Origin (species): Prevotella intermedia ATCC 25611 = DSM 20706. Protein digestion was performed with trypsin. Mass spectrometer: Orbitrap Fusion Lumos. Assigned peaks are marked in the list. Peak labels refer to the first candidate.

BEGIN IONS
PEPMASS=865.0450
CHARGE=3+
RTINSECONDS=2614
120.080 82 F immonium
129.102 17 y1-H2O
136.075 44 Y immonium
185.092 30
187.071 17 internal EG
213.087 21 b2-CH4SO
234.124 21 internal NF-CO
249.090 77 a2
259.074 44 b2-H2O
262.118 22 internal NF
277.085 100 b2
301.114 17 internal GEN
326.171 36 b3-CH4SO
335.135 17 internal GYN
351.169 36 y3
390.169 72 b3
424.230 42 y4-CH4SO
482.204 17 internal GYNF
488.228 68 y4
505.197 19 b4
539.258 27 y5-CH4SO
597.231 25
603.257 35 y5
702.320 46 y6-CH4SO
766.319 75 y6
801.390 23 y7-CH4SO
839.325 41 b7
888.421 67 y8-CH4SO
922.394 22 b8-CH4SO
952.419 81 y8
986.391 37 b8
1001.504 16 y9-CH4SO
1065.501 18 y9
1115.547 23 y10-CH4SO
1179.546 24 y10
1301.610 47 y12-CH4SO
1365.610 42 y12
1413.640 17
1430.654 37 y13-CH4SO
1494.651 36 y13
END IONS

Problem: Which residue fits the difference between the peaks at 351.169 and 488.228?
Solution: A residue mass of 137.059, that of histidine (H), matches the observed gap of 137.059.

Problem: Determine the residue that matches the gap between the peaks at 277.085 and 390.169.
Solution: The match is leucine or isoleucine (L/I): gap 113.084, residue mass 113.084.

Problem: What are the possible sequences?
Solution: M[Oxidation]ELDGYNFIEGENLSVYDHM[Oxidation]GK
Reliability: 99%